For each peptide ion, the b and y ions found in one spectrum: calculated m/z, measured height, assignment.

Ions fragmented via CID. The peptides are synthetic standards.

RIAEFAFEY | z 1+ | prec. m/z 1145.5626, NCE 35
964.489 / 100% <b8+>
835.446 / 17% <b7+>
688.378 / 8% <b6+>
617.341 / 6% <b5+>
470.272 / 22% <b4+>
341.230 / 2% <b3+>

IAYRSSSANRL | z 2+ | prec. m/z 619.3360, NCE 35
950.469 / 3% <b9+>
836.426 / 2% <b8+>
765.389 / 1% <b7+>
734.379 / 8% <y7+>
647.347 / 3% <y6+>
591.325 / 1% <b5+>
562.794 / 100% <y10++>
560.315 / 1% <y5+>
553.789 / 18% <b10++>
527.275 / 2% <y9++>
504.293 / 3% <b4+>
475.738 / 1% <b9++>

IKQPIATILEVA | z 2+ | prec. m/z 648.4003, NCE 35
1107.677 / 28% <b10+>
1054.614 / 18% <y10+>
978.635 / 15% <b9+>
926.556 / 15% <y9+>
865.551 / 13% <b8+>
829.503 / 2% <y8+>
752.466 / 15% <b7+>
716.419 / 9% <y7+>
603.876 / 100% <b11++>
591.858 / 25% <y11++>
580.382 / 20% <b5+>
554.342 / 52% <b10++>
544.334 / 8% <y5+>
489.821 / 9% <b9++>
467.298 / 6% <b4+>
433.279 / 1% <b8++>
431.250 / 5% <y4+>
376.737 / 2% <b7++>
370.245 / 12% <b3+>
326.213 / 2% <b6++>
318.166 / 4% <y3+>
242.186 / 8% <b2+>
189.123 / 2% <y2+>

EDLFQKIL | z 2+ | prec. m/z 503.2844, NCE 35
876.519 / 5% <y7+>
874.467 / 93% <b7+>
761.492 / 52% <y6+>
648.408 / 52% <y5+>
633.288 / 28% <b5+>
438.763 / 15% <y7++>
437.737 / 100% <b7++>
381.195 / 16% <b6++>
373.281 / 73% <y3+>
358.161 / 15% <b3+>
324.708 / 6% <y5++>
245.186 / 27% <y2+>

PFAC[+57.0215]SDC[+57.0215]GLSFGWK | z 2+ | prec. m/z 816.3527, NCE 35
1534.645 / 7% <y13+>
1485.593 / 31% <b13+>
1387.577 / 87% <y12+>
1316.540 / 53% <y11+>
1299.513 / 12% <b12+>
1242.492 / 12% <b11+>
1156.509 / 71% <y10+>
1095.423 / 100% <b10+>
1069.477 / 37% <y9+>
1008.391 / 25% <b9+>
954.450 / 66% <y8+>
895.307 / 7% <b8+>
838.286 / 4% <b7+>
794.420 / 71% <y7+>
767.826 / 19% <y13++>
737.398 / 10% <y6+>
694.292 / 37% <y12++>
678.255 / 72% <b6+>
658.774 / 10% <y11++>
624.314 / 65% <y5+>
578.758 / 6% <y10++>
563.228 / 7% <b5+>
537.282 / 49% <y4+>
535.242 / 4% <y9++>
477.729 / 9% <y8++>
476.196 / 25% <b4+>
397.713 / 3% <y7++>
390.214 / 18% <y3+>
333.192 / 13% <y2+>
316.166 / 28% <b3+>
245.128 / 13% <b2+>

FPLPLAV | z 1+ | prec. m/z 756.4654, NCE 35
639.386 / 68% <b6+>
609.397 / 7% <y6+>
568.349 / 19% <b5+>
512.344 / 20% <y5+>
455.265 / 3% <b4+>
399.260 / 100% <y4+>
358.213 / 9% <b3+>
302.207 / 1% <y3+>
245.128 / 1% <b2+>

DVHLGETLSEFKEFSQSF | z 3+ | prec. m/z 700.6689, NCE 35
1228.584 / 3% <b11+>
1081.516 / 2% <b10+>
1019.483 / 3% <y8+>
967.960 / 67% <b17++>
952.473 / 2% <b9+>
943.452 / 1% <y16++>
924.444 / 79% <b16++>
872.415 / 4% <y7+>
865.441 / 4% <b8+>
860.415 / 20% <b15++>
818.380 / 32% <y14++>
816.899 / 100% <b14++>
752.357 / 1% <b7+>
744.320 / 8% <y6+>
743.365 / 15% <b13++>
678.843 / 5% <b12++>
674.825 / 2% <y11++>
651.310 / 2% <b6+>
618.283 / 8% <y10++>
615.277 / 6% <y5+>
574.767 / 2% <y9++>
541.262 / 3% <b10++>
510.245 / 1% <y8++>
476.740 / 1% <b9++>
468.209 / 16% <y4+>
433.224 / 2% <b8++>
381.177 / 2% <y3+>
253.118 / 7% <y2+>